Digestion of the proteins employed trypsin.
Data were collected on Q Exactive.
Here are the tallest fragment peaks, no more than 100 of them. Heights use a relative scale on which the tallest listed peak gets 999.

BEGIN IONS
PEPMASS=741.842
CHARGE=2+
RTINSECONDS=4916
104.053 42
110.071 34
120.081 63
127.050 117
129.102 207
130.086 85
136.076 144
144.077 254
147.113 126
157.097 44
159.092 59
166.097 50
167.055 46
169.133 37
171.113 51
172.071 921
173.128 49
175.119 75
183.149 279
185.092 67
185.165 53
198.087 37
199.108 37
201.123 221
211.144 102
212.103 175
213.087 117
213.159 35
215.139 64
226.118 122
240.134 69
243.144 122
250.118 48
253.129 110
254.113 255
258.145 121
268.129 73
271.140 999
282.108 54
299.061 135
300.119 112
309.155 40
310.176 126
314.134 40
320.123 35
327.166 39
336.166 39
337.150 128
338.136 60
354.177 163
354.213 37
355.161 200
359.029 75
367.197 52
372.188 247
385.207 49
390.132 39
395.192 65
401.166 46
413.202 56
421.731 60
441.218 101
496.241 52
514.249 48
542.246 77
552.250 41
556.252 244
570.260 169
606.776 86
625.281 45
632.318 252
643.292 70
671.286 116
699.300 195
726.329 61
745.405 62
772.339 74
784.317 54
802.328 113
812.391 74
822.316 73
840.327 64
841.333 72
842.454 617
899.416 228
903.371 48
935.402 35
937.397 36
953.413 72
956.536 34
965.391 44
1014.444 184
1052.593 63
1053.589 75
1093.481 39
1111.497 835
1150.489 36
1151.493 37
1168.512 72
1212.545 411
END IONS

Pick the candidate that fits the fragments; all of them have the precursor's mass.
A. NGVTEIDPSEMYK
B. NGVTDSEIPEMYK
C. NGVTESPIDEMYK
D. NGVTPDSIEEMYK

Option: D; peptide: NGVTPDSIEEMYK. Matching b and y ions: 11 for A, 11 for B, 11 for C and 15 for D.

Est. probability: 95%
Fragment annotation:
147.113	y1
310.176	y2
441.218	y3
570.260	y4
699.300	y5
812.391	y6
899.416	y7
1014.444	y8
1111.497	y9
556.252	y9++
1212.545	y10
606.776	y10++
172.071	b2
271.140	b3
372.188	b4
129.102	y1-H2O
130.086	y1-NH3
552.250	y4-H2O
1093.481	y9-H2O
253.129	b3-H2O
254.113	b3-NH3
354.177	b4-H2O
355.161	b4-NH3
144.077	a2
243.144	a3
157.097	internal GV
171.113	internal TP-CO
173.128	internal VT-CO
185.092	internal PD-CO
199.108	internal TP
201.123	internal VT
213.087	internal PD
240.134	internal GVT-H2O
258.145	internal GVT
282.108	internal PDS-H2O
300.119	internal PDS
314.134	internal TPD
390.132	internal EEM
401.166	internal TPDS
413.202	internal VTPD
542.246	internal PDSIE
671.286	internal PDSIEE
104.053	imm. M
136.076	imm. Y
Likely co-fragmented peptide: EAENHC(+57.02)VLQSPIPITC(+57.02)PVR, 3+, precursor 740.70. Ions: y1 175.119, y5 632.318, y6 745.405, b7 840.327, y7 842.454, b8 953.413, y9 1052.593, b10 1168.512